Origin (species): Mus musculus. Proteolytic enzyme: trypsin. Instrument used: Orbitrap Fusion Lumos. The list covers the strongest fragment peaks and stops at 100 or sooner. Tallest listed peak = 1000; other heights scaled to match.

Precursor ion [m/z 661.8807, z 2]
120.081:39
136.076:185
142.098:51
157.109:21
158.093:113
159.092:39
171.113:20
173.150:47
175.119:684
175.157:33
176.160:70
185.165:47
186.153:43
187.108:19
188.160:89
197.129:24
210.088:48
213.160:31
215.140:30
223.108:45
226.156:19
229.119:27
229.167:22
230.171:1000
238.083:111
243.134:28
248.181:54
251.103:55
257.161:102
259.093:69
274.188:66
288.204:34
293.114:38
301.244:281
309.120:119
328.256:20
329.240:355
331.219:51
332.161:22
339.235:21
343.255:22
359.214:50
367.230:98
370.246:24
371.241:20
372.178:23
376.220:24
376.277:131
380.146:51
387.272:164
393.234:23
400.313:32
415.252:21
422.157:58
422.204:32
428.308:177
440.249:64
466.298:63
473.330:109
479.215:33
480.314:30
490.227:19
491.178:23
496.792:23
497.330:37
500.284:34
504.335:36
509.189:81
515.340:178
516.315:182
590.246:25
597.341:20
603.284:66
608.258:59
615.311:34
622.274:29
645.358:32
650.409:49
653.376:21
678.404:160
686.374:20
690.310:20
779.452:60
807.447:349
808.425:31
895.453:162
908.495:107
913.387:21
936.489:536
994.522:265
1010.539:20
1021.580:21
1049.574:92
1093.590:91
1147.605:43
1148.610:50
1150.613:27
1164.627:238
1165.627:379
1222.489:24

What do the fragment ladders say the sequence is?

At charge 2+, a precursor m/z of 661.8807 gives a neutral mass of 1321.747 Da.

y series, C-terminal end first, starting from the mass of water plus a proton (19.018):
y1 175.119: +156.101 = R
y2 274.188: +99.069 = V
y3 387.272: +113.084 = L/I
y4 516.315: +129.043 = E
y5 645.358: +129.043 = E
y6 808.425: +163.067 = Y
y7 895.453: +87.028 = S
y8 994.522: +99.069 = V
Subtracting the last y ion from MH+: 328.23 = V with the terminal +229.16

b series, read from the N-terminus, beginning at a proton (1.007):
b1 329.240: +328.233 = V with the terminal +229.16
b2 428.308: +99.068 = V
b3 515.340: +87.032 = S
b4 678.404: +163.064 = Y
b5 807.447: +129.043 = E
b6 936.489: +129.042 = E
b7 1049.574: +113.085 = L/I
(MH+ - H2O) less the final b ion: 255.17 = possibly R + V

Answer: the peptide is [TMT6plex]-VVSYEEIVR, with calculated mass 1321.744 Da. Telling L from I takes more than these masses.

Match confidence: near certain
Fragment assignments: [(136.076, "imm. Y"), (157.109, "y1-H2O"), (158.093, "y1-NH3"), (175.119, "y1"), (185.165, "internal-IV-CO"), (187.108, "internal-VS"), (213.160, "internal-IV"), (215.140, "internal-EI-CO"), (223.108, "internal-SY-CO"), (230.171, "whole tag"), (243.134, "internal-EI"), (251.103, "internal-SY"), (257.161, "y2-NH3"), (259.093, "internal-EE"), (274.188, "y2"), (293.114, "internal-YE"), (301.244, "a1"), (329.240, "b1"), (370.246, "y3-NH3"), (372.178, "internal-EEI"), (380.146, "internal-SYE"), (387.272, "y3"), (400.313, "a2"), (422.157, "internal-YEE"), (428.308, "b2"), (479.215, "internal-VSYE"), (497.330, "b3-H2O"), (509.189, "internal-SYEE"), (515.340, "b3"), (516.315, "y4"), (645.358, "y5"), (650.409, "a4"), (678.404, "b4"), (779.452, "a5"), (807.447, "b5"), (808.425, "y6"), (895.453, "y7"), (908.495, "a6"), (936.489, "b6"), (994.522, "y8"), (1021.580, "a7"), (1049.574, "b7")]